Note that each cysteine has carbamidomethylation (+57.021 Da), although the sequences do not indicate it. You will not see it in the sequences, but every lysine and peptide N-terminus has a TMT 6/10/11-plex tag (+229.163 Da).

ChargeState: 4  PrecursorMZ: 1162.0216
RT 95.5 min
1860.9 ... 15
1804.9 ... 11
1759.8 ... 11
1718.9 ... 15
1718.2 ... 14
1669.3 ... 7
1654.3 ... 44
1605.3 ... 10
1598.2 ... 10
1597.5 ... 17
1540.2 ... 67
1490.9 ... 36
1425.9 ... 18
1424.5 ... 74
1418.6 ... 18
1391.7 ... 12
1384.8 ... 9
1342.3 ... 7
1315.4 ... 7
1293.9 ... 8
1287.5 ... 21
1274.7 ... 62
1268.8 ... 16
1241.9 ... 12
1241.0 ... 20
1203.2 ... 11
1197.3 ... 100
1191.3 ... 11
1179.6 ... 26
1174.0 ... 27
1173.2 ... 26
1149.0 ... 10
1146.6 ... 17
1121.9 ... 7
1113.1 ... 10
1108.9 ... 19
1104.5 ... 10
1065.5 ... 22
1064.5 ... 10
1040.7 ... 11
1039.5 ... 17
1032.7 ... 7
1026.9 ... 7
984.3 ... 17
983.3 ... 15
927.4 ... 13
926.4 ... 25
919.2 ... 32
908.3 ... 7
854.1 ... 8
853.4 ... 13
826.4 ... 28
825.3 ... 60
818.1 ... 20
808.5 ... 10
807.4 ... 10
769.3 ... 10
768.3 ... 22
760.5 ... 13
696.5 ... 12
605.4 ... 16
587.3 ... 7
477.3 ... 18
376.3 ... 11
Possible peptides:
1) KGELM[+15.9949]ENDQDAMEYS[+79.9663]S[+79.9663]EEEEVDLQTALTGYQTK - less likely
2) KGELM[+15.9949]ENDQDAMEYSS[+79.9663]EEEEVDLQT[+79.9663]ALTGYQTK - less likely
3) KGELM[+15.9949]ENDQDAMEYS[+79.9663]SEEEEVDLQT[+79.9663]ALTGYQTK - less likely
4) KGELM[+15.9949]ENDQDAMEY[+79.9663]SS[+79.9663]EEEEVDLQTALTGYQTK - less likely
Taxon: Homo sapiens; Measured neutral mass: 4644.057 Da
Peak assignments for the leading candidate: 376.3 is y1 | 477.3 is y2 | 605.4 is y3 | 696.5 is b8²⁺ | 760.5 is b9²⁺ | 768.3 is y4 | 769.3 is y4 iso1 | 807.4 is y5-H2O | 818.1 is b10²⁺ | 825.3 is y5 | 826.4 is y5 iso1 | 853.4 is b11²⁺ | 908.3 is y6-H2O | 919.2 is b12²⁺ | 926.4 is y6 | 927.4 is y6 iso1 | 983.3 is b13²⁺ | 1039.5 is y7 | 1287.5 is b17-H2O²⁺ | 1391.7 is b8 | 1425.9 is b19²⁺ | 1490.9 is b21-H3PO4²⁺ | 1597.5 is b22²⁺

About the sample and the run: The sample derives from Homo sapiens. Experimental condition: strain: HEK293T; material: cells; extract: phosphopeptide enrichment (Fe-NTA); fraction: 5. Protease used: trypsin. Setup: Orbitrap Fusion Lumos, CID. Fragment m/z values are accurate only to about 0.5.